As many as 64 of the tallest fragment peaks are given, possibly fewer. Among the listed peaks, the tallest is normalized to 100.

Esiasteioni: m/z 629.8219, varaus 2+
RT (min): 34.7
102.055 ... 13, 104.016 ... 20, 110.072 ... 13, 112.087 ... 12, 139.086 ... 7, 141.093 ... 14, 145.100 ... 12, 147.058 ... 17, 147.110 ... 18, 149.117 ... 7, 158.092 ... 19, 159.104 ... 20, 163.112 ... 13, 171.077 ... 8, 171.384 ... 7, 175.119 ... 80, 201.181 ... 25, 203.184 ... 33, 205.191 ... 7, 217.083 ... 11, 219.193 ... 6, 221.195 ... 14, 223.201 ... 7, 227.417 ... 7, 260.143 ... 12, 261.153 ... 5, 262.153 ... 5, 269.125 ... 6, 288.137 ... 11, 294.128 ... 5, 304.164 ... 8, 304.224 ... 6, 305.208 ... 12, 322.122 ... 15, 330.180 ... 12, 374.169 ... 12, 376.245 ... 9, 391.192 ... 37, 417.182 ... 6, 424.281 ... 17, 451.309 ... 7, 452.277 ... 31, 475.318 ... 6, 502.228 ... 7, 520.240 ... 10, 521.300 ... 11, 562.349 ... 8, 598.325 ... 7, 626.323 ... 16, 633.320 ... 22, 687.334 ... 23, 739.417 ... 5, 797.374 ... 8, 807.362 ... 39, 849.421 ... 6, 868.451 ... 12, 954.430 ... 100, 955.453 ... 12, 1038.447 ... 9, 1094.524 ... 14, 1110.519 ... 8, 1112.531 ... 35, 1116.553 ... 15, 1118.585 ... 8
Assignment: (itraq8)-FC(pam)LESER
ID confidence: fairly confident
Close rivals: none found
Formula: C47[13C]7H87N14[15N]O17S | Share of listed intensity explained: 36% | Bonds covered: 6 of 6 | Precursor neutral mass: 1257.629 Da
Peaks accounted for: imm(E) at 102.055 | imm(R-NH3) at 112.087 | y1-NH3 at 158.092 | y1 at 175.119 | y2 at 304.164 | y3-NH3 at 374.169 | y3 at 391.192 | int C(pam)LE at 417.182 | a1 at 424.281 | b1 at 452.277 | y4-H2O at 502.228 | y4 at 520.240 | a2 at 598.325 | b2 at 626.323 | y5 at 633.320 | b3 at 739.417 | y6 at 807.362 | b4 at 868.451

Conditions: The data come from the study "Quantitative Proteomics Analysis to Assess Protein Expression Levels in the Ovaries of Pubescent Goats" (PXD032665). The origin of the sample is Capra hircus. Experimental condition: strain: Anhui white goat; material: ovary; itraq mix: prepubertal and pubertal ovaries. Cleaved with trypsin. The measurements were made on Q Exactive HF.